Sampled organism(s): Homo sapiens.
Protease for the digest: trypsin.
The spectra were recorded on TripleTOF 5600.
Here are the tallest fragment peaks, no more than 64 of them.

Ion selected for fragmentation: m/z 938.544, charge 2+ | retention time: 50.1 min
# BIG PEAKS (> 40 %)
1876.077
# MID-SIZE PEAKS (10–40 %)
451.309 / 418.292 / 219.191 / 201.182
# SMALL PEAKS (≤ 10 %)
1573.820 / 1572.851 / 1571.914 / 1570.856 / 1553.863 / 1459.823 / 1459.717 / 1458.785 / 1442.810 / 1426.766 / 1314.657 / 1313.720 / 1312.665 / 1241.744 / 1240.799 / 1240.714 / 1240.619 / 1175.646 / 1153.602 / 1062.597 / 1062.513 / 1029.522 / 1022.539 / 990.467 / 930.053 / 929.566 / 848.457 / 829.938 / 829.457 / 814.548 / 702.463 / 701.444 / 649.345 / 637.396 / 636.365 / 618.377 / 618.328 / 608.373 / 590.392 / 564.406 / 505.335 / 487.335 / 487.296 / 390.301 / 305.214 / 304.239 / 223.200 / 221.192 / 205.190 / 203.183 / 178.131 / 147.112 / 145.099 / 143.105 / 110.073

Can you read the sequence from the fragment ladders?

The precursor at m/z 938.544 with charge 2+ has a neutral mass of 1875.073 Da.

y series from the C-terminal end, starting value H2O + H+ (19.018):
y1 451.309: +432.291 = K(+304.21)
y2 564.406: +113.097 = L/I
y4 814.548: +250.142 = tentatively H + L/I, order unknown
y5 929.566: +115.018 = D
y? 1240.714: +311.148 = a gap (residues unknown)
y? 1458.785: +218.071 = tentatively A + M(+15.99), or M + S, order unknown
Step from the final y ion to the whole peptide (MH+): 417.30 = L/I with the terminal +304.21

We read the b series from the N-terminus, starting from a proton (1.007):
b1 418.292: +417.285 = L/I with the terminal +304.21
b2 505.335: +87.043 = S
b3 636.365: +131.030 = M
b5 848.457: +212.092 = tentatively D + P, order unknown
b? 1175.646: +327.189 = a gap (residues unknown)
Last b ion to MH+ minus water: 682.42 = a gap (residues unknown)

b 848.457 plus y 929.566 differs from the neutral mass plus two protons by 99.06 = V
b 1175.646 plus y 814.548 differs from the neutral mass plus two protons by 113.11 = L/I
b 1175.646 plus y 564.406 differs from the neutral mass plus two protons by 137.04 = H

Putting the steps together: (+304.21)-LSM[212.092]VDLHLK(+304.21). This is not a full sequence. Mass does not tell L from I, so L stands for either.

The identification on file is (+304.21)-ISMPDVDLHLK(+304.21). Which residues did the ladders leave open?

- PD: calculated 212.080, observed 212.092
The whole peptide comes to 1875.075 Da, against 1875.073 measured.

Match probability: 99%
Fragment ions:
m/z 110.07: immonium H
m/z 390.30: a1+
m/z 418.29: b1+
m/z 451.31: y1+
m/z 505.34: b2+
m/z 564.41: y2+
m/z 608.37: a3+
m/z 636.37: b3+
m/z 701.44: y3+
m/z 814.55: y4+
m/z 848.46: b5+
m/z 929.57: y5+
m/z 1175.65: b8+
m/z 1240.71: y8+
m/z 1312.67: b9+
m/z 1458.79: y10+
m/z 1876.08: prec+